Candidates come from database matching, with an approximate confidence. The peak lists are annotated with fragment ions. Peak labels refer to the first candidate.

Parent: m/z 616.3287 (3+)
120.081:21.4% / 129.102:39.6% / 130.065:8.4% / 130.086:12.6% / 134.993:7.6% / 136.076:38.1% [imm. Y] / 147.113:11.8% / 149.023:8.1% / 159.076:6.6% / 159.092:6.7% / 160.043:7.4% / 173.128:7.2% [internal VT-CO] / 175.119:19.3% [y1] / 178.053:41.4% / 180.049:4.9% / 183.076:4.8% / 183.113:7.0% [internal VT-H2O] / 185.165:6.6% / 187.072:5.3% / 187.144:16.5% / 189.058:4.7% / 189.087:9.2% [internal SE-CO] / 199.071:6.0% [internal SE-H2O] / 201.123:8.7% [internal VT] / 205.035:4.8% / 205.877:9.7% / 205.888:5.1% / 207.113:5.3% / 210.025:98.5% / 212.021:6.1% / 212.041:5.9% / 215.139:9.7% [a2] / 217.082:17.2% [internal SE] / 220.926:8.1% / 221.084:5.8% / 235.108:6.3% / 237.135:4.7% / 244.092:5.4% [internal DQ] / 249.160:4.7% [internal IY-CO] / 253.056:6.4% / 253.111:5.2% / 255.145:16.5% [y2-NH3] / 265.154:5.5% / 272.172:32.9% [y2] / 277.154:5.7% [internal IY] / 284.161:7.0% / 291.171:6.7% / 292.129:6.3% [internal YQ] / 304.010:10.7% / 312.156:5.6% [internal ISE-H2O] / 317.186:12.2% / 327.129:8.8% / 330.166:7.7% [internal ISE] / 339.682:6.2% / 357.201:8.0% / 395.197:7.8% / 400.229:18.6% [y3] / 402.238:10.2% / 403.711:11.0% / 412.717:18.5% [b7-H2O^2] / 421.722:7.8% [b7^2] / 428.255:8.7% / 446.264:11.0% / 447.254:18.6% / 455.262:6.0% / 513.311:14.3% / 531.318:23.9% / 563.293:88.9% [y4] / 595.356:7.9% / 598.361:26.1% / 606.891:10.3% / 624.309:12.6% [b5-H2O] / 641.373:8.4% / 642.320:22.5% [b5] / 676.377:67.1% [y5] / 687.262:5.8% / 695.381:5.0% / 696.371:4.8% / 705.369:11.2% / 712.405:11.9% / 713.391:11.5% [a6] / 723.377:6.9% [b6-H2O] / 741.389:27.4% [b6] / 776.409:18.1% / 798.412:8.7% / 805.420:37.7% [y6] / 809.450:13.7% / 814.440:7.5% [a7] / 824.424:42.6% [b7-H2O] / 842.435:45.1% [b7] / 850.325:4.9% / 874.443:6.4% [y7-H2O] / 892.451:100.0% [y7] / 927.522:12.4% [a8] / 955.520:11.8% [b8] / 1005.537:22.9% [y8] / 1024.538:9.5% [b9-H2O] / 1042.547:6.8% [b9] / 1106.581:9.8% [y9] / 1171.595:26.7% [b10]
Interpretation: ELRDQVTISEIYQPR [almost certain, 99%]
Modifications: none
Theoretical neutral mass: 1845.9585 Da
Matched intensity: 54%
Bond coverage: 10 of 14
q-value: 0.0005
Source protein: NACHT, LRR and PYD domains-containing protein 4 (NLRP4, Q96MN2)
Protein positions: 286-300
Species: Homo sapiens
Order not fixed by the main ion series: E1-Q5

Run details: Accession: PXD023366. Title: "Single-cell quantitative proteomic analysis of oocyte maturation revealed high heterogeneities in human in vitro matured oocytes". Sample source (organism): Homo sapiens. The sample: material: oocyte (single cell); time: metaphase II; treatment: in vivo maturation. Digestion enzyme: trypsin. Spectra from Q Exactive HF, fragmentation method HCD.